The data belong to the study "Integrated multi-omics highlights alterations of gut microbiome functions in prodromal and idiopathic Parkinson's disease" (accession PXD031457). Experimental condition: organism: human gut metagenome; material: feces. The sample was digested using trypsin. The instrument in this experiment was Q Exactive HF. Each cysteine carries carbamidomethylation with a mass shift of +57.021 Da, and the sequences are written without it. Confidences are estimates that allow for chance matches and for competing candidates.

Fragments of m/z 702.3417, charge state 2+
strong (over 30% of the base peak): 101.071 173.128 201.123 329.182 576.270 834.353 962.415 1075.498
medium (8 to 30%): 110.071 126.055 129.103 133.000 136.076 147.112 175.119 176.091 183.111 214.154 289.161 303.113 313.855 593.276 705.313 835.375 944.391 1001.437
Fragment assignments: y1 +R (175.12), y2 +N (289.16), y5 +GTE (576.27), y6 +E (705.31), y7 +E (834.35), y8 +Q (962.42), y9 +I (1075.50), b2 +SL (201.12), b3 +Q (329.18), y10-18^2 (593.28), b2-18 (183.11), a2 (173.13), imm Q (101.07)
Peptide: SLQIQEEGTENR
Est. probability: 0.99
Runners-up: none
Chemical formula: C56H94N18O24
Monoisotopic mass: 1402.6688 Da
Backbone bonds with an ion: 8 of 11
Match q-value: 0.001
Precursor neutral mass: 1402.669 Da